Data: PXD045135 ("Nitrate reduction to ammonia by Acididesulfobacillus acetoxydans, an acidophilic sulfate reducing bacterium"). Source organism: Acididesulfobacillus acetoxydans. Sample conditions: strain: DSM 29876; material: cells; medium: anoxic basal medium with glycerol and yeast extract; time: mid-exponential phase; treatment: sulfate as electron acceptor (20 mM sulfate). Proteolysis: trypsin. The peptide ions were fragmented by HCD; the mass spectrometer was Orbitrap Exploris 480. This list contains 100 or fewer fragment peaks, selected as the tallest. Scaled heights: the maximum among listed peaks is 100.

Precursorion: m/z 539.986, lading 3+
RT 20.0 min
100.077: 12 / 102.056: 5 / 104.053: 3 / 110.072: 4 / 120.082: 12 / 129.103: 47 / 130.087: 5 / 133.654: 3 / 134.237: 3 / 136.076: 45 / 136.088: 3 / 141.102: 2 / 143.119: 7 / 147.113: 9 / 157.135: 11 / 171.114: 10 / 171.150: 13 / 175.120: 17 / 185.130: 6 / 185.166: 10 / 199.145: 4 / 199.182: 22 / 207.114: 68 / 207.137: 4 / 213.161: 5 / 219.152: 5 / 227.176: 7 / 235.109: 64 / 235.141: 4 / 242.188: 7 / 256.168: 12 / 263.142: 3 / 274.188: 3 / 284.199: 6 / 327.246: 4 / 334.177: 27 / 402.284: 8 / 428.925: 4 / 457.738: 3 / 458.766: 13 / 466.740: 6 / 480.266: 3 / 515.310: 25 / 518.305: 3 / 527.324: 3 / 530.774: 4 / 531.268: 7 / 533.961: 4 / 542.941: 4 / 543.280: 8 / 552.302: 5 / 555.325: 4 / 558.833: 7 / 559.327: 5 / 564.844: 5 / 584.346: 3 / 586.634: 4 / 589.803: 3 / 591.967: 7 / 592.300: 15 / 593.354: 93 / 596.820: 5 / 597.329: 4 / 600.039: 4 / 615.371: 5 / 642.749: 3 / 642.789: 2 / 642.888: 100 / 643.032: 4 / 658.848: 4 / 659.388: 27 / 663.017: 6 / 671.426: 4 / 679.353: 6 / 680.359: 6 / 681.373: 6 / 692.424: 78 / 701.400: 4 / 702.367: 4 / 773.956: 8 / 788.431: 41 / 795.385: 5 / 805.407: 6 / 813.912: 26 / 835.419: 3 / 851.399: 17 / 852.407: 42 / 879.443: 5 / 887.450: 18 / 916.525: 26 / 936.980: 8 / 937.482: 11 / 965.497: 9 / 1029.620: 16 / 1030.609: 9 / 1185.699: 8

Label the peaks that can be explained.
mz,ion
642.888,y12²⁺
593.354,y11²⁺
692.424,y13²⁺
207.114,a2
235.109,b2
136.076,immonium Y
788.431,y7
659.388,y6
334.177,b3
916.525,y8
515.310,y9²⁺
175.120,y1
1029.620,y9
458.766,y8²⁺
171.150,internal VV-CO
256.168,internal VVG
185.166,internal VL-CO
1185.699,y11
402.284,y3
773.956,y14²⁺
242.188,internal LK
102.056,immonium E
564.844,y10²⁺
213.161,internal VL
199.145,internal VV
428.925,y12³⁺
274.188,y2
263.142,internal YV

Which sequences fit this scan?
AYVVGVLKEGAEKVR
Certainty: high